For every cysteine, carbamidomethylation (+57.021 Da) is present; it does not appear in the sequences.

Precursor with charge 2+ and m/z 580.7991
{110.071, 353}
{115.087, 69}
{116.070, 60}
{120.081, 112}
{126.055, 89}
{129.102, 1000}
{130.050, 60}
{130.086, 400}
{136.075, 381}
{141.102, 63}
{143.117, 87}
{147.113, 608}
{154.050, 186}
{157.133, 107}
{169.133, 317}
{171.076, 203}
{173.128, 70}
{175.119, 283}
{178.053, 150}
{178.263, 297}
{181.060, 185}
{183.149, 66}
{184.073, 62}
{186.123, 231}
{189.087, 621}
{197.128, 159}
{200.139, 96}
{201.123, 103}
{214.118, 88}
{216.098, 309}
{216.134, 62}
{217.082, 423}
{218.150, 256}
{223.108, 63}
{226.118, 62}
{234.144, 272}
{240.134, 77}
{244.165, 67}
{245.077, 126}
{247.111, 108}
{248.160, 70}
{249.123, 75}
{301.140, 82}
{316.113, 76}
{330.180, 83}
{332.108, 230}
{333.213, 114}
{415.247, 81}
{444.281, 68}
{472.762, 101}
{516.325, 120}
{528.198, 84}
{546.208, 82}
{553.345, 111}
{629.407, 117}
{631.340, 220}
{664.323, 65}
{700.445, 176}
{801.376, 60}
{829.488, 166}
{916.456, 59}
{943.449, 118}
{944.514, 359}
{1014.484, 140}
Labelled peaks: y1-H2O (129.102), y1-NH3 (130.086), y1 (147.113), a2 (189.087), y2-H2O (200.139), y2-NH3 (201.123), internal AAA (214.118), b2 (217.082), y2 (218.150), internal DEA (316.113), b3 (332.108), y8++ (415.247), y9++ (472.762), y5 (516.325), y6 (629.407), y7 (700.445), b7 (801.376), y8 (829.488), b9 (943.449), y9 (944.514), b10 (1014.484)
Sequence: SEDEAIRAAAK (0.99)
Calculated monoisotopic mass: 1159.5833 Da | Precursor mass error: +0.3 ppm | Explained intensity: 48% | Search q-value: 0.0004 | Measured neutral mass: 1159.584 Da | Order not shown by the fragments: S1-E2

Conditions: Enzyme used for proteolysis: trypsin. Spectra were acquired by HCD fragmentation; the instrument was Orbitrap Fusion Lumos.